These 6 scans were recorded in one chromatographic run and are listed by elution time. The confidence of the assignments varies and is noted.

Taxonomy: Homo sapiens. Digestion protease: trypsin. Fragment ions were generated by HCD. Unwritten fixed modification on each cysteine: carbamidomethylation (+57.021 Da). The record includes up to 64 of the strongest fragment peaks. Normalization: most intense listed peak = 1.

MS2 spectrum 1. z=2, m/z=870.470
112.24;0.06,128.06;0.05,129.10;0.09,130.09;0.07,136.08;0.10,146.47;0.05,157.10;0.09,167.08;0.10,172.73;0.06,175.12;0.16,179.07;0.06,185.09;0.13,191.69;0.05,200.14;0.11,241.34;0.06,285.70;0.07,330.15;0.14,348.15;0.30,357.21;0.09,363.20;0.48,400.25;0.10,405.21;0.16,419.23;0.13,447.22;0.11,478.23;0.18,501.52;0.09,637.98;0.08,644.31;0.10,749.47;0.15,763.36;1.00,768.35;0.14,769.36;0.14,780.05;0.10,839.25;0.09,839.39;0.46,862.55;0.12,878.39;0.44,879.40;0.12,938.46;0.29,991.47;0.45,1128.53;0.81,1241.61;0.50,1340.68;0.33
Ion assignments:
175.12: y1+
200.14: b2+
363.20: y3+
400.25: b4+
478.23: y4+
749.47: b7+
763.36: y7+
862.55: b8+
878.39: y8+
991.47: y9+
1128.53: y10+
1241.61: y11+
1340.68: y12+
Peptide: AKTVVLHIDGLDDTSR
P(correct): 98%
Also possible: nothing close
PTMs: none; Theoretical neutral mass: 1738.9214 Da; Measured neutral mass: 1738.925 Da; Residues the ladder does not order: A1-K2, T3-V4, G10-D12, T14-S15

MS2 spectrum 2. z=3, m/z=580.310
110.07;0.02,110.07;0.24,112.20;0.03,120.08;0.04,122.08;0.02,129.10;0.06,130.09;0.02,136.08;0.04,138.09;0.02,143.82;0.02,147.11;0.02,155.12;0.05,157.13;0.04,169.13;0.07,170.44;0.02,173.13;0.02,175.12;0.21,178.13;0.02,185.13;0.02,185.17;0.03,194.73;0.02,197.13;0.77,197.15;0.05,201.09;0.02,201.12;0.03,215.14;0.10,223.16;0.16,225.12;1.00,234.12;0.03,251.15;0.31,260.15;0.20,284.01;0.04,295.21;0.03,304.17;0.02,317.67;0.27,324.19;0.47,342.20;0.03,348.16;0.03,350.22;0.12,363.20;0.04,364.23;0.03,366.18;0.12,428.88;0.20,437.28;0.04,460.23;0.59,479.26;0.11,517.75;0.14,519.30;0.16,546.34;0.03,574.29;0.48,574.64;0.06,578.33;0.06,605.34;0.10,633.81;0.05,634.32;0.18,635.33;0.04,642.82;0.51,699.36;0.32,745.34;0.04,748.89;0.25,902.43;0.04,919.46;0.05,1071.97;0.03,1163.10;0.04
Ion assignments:
110.07: immonium H
175.12: y1+
215.14: a2+
225.12: b2-H2O+
251.15: y4-H2O++
260.15: y4++
317.67: y5++
324.19: b3-H2O+
342.20: b3+
350.22: int(VLH)
364.23: int(LHI)
366.18: y6-H2O++
437.28: b4-H2O+
460.23: y8++
479.26: int(LHID)
517.75: y9++
519.30: y4+
574.29: y10++
574.64: prec-NH3+++
633.81: y11-H2O++
642.82: y11++
699.36: y12++
748.89: y13++
902.43: y8-NH3+
919.46: y8+
Peptide: [Acetyl]-TVVLHIDGLDDTSRR
P(correct): 99%
Also possible: nothing close
PTMs: acetylation on the N-terminus; Theoretical neutral mass: 1737.9010 Da; Measured neutral mass: 1737.908 Da; Residues the ladder does not order: T1-V2, G8-D10, T12-R14

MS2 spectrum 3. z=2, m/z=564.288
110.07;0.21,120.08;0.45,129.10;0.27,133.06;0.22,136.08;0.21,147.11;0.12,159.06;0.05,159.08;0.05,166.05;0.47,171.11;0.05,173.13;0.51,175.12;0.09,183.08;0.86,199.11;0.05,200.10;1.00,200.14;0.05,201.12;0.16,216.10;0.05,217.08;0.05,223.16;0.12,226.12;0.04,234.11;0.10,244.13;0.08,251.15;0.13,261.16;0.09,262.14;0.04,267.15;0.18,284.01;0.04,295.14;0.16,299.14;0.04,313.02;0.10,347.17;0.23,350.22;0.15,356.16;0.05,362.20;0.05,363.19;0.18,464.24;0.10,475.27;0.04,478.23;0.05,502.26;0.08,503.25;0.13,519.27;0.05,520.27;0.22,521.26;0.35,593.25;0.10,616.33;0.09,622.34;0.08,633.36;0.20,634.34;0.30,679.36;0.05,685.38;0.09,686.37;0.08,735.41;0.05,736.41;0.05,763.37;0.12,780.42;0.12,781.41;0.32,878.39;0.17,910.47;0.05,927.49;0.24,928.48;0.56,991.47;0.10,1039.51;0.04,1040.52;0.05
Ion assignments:
120.08: immonium F
129.10: y1-H2O+
147.11: y1+
159.08: int(GT)
171.11: int(LG)
183.08: b2-NH3+
200.10: b2+
217.08: int(TN[Deamidated])
244.13: y2-H2O+
262.14: y2+
267.15: int(FF-CO)
295.14: int(FF)
347.17: b3+
464.24: y4+
503.25: y5-H2O+
521.26: y5+
616.33: y6-H2O+
634.34: y6+
781.41: y7+
910.47: y8-H2O+
928.48: y8+
1039.51: y9-NH3+
1040.52: y9-NH3+ 13C
Peptide: AQFFLGTTN[Deamidated]K
P(correct): 99%
Also possible: nothing close
PTMs: deamidation on N9; Theoretical neutral mass: 1126.5659 Da; Measured neutral mass: 1126.561 Da; Residues the ladder does not order: A1-Q2

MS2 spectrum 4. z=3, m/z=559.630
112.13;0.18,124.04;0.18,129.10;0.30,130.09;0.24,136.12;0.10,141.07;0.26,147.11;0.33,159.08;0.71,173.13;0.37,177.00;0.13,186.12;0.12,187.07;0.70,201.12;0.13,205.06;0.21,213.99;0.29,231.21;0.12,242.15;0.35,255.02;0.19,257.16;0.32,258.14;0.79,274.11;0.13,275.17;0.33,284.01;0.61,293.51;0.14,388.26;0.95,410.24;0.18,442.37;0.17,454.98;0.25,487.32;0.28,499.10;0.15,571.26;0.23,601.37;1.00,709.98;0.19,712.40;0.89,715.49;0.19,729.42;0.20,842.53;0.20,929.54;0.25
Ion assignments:
129.10: y1-H2O+
130.09: y1-NH3+
147.11: y1+
159.08: a2+
173.13: int(LS-CO)
187.07: b2+
201.12: int(LS)
242.15: int(LQ)
257.16: y2-H2O+
258.14: y2-NH3+
275.17: y2+
388.26: y3+
487.32: y4+
571.26: b6-CH4SO+
601.37: y5+
712.40: y6-NH3+
729.42: y6+
929.54: y8+
Peptide: GELGMM[Oxidation]LSLQNVIQK
P(correct): 50%
Also possible: GELGM[Oxidation]MLSLQNVIQK [45%]
Measured neutral mass: 1675.868 Da

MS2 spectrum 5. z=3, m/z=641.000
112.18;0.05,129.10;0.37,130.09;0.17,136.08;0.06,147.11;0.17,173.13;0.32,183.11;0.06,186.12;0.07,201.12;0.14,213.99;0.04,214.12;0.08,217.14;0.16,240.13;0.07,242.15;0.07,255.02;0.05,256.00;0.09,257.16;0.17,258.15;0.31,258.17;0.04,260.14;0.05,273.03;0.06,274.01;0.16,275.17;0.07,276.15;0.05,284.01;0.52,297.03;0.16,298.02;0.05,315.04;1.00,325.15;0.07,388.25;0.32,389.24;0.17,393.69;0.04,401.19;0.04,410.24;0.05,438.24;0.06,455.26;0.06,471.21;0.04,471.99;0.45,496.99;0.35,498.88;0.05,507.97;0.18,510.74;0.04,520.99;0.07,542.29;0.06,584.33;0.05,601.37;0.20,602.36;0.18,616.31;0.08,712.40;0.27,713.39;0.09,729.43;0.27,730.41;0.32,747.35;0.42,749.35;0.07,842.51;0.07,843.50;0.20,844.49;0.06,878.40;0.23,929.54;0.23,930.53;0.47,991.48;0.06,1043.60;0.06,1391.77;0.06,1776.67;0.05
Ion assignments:
129.10: y1-H2O+
130.09: y1-NH3+
147.11: y1+
257.16: y2-H2O+
258.15: y2-NH3+
260.14: b2+
275.17: y2+
388.25: y3+
455.26: int(NVIQ)
584.33: y5-NH3+
601.37: y5+
616.31: b6+
713.39: y6-NH3+
730.41: y6+
747.35: b7+
843.50: y7+
878.40: b8+
930.53: y8+
991.48: b9+
1043.60: y9+
Peptide: MKGELGMMLSLQ[Deamidated]NVIQK
P(correct): 60%
Also possible: MKGELGMMLSLQN[Deamidated]VIQK [25%]
Measured neutral mass: 1919.978 Da

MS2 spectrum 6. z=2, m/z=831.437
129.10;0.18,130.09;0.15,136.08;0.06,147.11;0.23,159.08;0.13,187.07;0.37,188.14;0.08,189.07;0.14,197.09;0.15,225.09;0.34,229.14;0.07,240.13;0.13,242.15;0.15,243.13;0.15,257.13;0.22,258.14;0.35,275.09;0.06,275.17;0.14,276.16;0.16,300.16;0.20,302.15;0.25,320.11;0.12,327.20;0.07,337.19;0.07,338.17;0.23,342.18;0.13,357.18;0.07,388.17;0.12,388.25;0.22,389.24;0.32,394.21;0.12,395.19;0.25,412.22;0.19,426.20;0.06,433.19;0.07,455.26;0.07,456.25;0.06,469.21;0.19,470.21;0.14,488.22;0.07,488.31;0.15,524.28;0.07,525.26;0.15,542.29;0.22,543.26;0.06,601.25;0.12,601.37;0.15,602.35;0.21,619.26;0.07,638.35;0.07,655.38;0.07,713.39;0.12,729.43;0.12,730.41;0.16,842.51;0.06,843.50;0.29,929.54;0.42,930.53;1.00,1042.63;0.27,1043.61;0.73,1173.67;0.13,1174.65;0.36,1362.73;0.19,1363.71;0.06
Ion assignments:
129.10: y1-H2O+
130.09: y1-NH3+
147.11: y1+
159.08: a2+
187.07: b2+
189.07: int(GM)
242.15: int(LQ)
243.13: int(EL)
258.14: y2-H2O+
276.16: y2+
300.16: b3+
302.15: int(LGM)
320.11: int(GMM)
327.20: int(NVI)
342.18: int(QNV)
357.18: b4+
389.24: y3+
433.19: int(LGMM)
455.26: int(LQNV)
456.25: int(NVIQ[Deamidated])
470.21: b5-H2O+
488.22: b5+
488.31: y4+
601.25: b6-H2O+
602.35: y5+
619.26: b6+
713.39: y6-NH3+
730.41: y6+
843.50: y7+
930.53: y8+
1043.61: y9+
1174.65: y10+
1362.73: y12+
Peptide: GELGMMLSLQNVIQ[Deamidated]K
P(correct): 85%
Also possible: GELGMMLSLQN[Deamidated]VIQK [10%]
PTMs: deamidation on Q14; Theoretical neutral mass: 1660.8528 Da; Measured neutral mass: 1660.859 Da; Residues the ladder does not order: G1-E2